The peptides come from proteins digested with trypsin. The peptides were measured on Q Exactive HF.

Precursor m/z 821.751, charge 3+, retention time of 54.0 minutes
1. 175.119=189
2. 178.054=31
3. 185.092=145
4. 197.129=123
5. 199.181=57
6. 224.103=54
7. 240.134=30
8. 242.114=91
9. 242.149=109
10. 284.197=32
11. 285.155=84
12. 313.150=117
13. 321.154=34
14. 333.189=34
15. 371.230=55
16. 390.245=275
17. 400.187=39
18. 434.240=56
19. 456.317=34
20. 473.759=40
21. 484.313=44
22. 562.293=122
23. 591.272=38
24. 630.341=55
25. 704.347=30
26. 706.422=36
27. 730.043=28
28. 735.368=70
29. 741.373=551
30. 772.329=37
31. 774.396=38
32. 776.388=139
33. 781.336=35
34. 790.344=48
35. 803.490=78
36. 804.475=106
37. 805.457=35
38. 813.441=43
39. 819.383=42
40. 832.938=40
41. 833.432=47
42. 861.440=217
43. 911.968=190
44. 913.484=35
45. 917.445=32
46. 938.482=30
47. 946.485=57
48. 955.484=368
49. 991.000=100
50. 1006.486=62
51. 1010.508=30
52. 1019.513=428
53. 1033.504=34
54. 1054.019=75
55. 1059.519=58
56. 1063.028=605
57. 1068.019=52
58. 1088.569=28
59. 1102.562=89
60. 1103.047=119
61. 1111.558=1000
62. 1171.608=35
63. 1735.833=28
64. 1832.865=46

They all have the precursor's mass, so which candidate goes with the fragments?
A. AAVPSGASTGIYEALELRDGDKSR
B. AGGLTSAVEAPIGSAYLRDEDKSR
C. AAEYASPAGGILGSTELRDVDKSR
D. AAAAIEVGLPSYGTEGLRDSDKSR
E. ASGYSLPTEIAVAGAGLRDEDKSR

Option A, AAVPSGASTGIYEALELRDGDKSR. Totals of matched b and y ions: 16 for A, 2 for B, 2 for C, 4 for D and 3 for E.

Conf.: 99%
Peak identities:
- 175.119: y1
- 390.245: y3
- 562.293: y5
- 833.432: y7
- 473.759: y8++
- 630.341: y11++
- 776.388: y13++
- 832.938: y14++
- 861.440: y15++
- 911.968: y16++
- 955.484: y17++
- 991.000: y18++
- 1019.513: y19++
- 1063.028: y20++
- 1111.558: y21++
- 741.373: y21+++
- 774.396: y22+++
- 242.149: b3
- 1171.608: y10-NH3
- 946.485: y17-H2O++
- 1010.508: y19-H2O++
- 1054.019: y20-H2O++
- 1102.562: y21-H2O++
- 1103.047: y21-NH3++
- 185.092: int(PS)
- 197.129: int(VP)
- 224.103: int(PSG-H2O)
- 242.114: int(PSG)
- 313.150: int(PSGA)